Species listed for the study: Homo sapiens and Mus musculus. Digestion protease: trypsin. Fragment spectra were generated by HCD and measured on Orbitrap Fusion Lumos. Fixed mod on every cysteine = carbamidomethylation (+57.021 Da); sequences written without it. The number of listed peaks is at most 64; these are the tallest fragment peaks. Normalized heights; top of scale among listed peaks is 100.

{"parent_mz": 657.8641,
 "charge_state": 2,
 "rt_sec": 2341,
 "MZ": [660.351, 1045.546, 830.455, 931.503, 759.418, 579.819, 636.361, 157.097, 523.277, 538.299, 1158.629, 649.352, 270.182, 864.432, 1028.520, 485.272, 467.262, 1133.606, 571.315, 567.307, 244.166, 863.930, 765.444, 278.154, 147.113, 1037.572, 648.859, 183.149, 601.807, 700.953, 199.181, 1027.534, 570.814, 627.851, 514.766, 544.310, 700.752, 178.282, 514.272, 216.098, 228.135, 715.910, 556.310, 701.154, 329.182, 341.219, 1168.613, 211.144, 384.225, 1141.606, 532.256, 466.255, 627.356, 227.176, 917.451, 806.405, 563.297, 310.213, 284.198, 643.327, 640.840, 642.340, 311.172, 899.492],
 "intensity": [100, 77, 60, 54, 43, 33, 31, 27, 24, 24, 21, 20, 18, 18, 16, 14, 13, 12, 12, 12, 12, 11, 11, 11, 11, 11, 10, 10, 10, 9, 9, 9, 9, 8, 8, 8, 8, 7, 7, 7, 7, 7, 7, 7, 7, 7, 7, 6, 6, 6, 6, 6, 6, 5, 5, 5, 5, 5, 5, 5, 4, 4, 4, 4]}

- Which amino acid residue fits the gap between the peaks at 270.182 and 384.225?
  Here the gap is 114.043, a match for asparagine (N) with its residue mass of 114.043.

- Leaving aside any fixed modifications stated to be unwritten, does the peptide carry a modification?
  Yes, the peptide is modified: carbamylation on the N-terminus.

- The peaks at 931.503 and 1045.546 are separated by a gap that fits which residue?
  They sit 114.043 apart, and that matches asparagine (N) (residue mass 114.043).

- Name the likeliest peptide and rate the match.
  #1 (carb)-LLNTAVPREMK	good

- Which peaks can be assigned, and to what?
  y1: 147.113
b1: 157.097
internal-NT: 216.098
internal-LN: 228.135
b2: 270.182
y2: 278.154
internal-LNT-H2O: 311.172
internal-LNT: 329.182
b3: 384.225
y8++: 466.255
b4-H2O: 467.262
b4: 485.272
y9-H2O++: 514.272
y9-NH3++: 514.766
y9++: 523.277
b5-H2O: 538.299
b5: 556.310
y4: 563.297
y10-H2O++: 570.814
y10++: 579.819
y5-H2O: 642.340
y5-NH3: 643.327
prec-H2O++: 648.859
prec-NH3++: 649.352
y5: 660.351
y6: 759.418
y7: 830.455
y8: 931.503
y9-H2O: 1027.534
y9-NH3: 1028.520
b9: 1037.572
y9: 1045.546
y10-NH3: 1141.606
y10: 1158.629
b10: 1168.613

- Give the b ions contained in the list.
  b1, b2, b3, b4, b5, b9 and b10.

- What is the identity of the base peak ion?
  m/z 660.351 represents y5, namely the last 5 residues (PREMK), charge 1+.

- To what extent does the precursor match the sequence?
  The computed m/z is 657.8636; the error is therefore +0.8 ppm.

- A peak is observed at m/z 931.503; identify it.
  m/z 931.503, ion y8, the last 8 residues (TAVPREMK), charge 1+.